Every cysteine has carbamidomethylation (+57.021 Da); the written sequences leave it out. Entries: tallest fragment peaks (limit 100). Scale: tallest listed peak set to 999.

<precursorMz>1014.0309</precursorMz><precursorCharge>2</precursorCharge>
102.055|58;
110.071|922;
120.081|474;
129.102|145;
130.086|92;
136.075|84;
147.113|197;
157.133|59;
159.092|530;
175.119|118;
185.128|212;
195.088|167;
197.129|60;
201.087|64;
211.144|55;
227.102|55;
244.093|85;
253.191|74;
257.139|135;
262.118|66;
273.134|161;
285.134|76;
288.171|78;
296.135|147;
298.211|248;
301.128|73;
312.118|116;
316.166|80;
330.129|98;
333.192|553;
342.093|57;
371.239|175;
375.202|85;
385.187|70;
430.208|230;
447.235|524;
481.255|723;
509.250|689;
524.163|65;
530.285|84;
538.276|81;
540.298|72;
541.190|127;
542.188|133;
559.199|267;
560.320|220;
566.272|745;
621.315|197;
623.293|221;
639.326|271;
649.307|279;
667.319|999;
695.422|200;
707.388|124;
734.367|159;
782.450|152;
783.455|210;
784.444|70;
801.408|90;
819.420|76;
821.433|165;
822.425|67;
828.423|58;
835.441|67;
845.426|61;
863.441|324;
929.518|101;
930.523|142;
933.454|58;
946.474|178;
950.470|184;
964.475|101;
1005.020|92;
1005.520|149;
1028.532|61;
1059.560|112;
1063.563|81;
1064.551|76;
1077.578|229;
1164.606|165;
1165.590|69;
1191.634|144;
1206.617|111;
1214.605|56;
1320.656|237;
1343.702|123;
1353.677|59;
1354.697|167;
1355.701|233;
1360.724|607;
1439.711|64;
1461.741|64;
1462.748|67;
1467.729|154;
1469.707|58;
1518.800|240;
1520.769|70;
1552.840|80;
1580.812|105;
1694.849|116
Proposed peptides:
#1 [Gln->pyro-Glu]-QLFHGTPVTIENFLNWK | strong, 90%
PTMs: cyclisation to pyroglutamate on the N-terminus | Molecular formula: C97H139N23O25 | Matched intensity: 72% | Taxon: Homo sapiens | Neutral mass: 2026.047 Da
What each peak is:
  102.055 immonium E
  110.071 immonium H
  120.081 immonium F
  129.102 y1-18
  130.086 y1-17
  147.113 y1
  159.092 immonium W
  195.088 int HG
  197.129 a2
  244.093 int EN
  257.139 int FH-28
  262.118 int NF
  273.134 int NW-28
  285.134 int FH
  296.135 int HGT
  301.128 int NW
  316.166 y2-17
  333.192 y2
  375.202 int NFL
  430.208 y3-17
  447.235 y3
  481.255 a4
  509.250 b4
  530.285 b10-18(2+)
  538.276 a5
  560.320 y4
  566.272 b5
  639.326 a6
  649.307 b6-18
  667.319 b6
  707.388 y5
  734.367 b13(2+)
  819.420 y14-18(2+)
  821.433 y6
  835.441 a8
  845.426 b8-18
  863.441 b8
  933.454 y7-17
  946.474 b9-18
  950.470 y7
  1005.020 precursor-18(2+)
  1005.520 precursor-18(2+)+i
  1059.560 b10-18
  1063.563 y8
  1077.578 b10
  1164.606 y9
  1206.617 b11
  1320.656 b12
  1343.702 y11-17
  1360.724 y11
  1467.729 b13
  1518.800 y13
  1580.812 b14
  1694.849 b15

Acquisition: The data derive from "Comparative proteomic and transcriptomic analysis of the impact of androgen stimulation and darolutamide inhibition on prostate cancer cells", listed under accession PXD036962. Material from Homo sapiens was analysed. The sample: strain: VCaP; material: prostate cancer cell line. Cleavage enzyme: trypsin. Tandem mass spectra were obtained on Q Exactive Plus by means of HCD fragmentation.